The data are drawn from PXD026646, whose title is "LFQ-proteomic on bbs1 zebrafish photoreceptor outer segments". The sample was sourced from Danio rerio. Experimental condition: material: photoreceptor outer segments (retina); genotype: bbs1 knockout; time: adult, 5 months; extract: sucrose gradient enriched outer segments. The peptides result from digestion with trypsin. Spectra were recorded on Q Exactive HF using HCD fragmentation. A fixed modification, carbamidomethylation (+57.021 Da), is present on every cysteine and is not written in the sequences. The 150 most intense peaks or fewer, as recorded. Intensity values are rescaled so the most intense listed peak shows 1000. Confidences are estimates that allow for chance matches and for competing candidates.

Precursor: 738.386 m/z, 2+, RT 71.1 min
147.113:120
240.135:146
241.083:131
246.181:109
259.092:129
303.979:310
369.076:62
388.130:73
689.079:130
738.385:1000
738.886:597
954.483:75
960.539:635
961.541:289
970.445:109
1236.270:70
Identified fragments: 147.11 y1, 246.18 y2, 960.54 y8, 259.09 b2, 388.13 b3, 970.45 b8, 241.08 b2-H2O, 738.39 precursor 2+, 738.89 precursor 2+ iso1, 961.54 y8 iso1
Peptide call: (ac)-SEEKPEVELFVK
P(correct): 0.99
Elemental formula: C67H106N14O23 | Explained intensity: 80% | Bond coverage: 6 of 11 | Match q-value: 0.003 | Protein match: Chloride intracellular channel protein (clic1, Q6NYF2) | Protein's organism: Danio rerio | Neutral mass: 1474.757 Da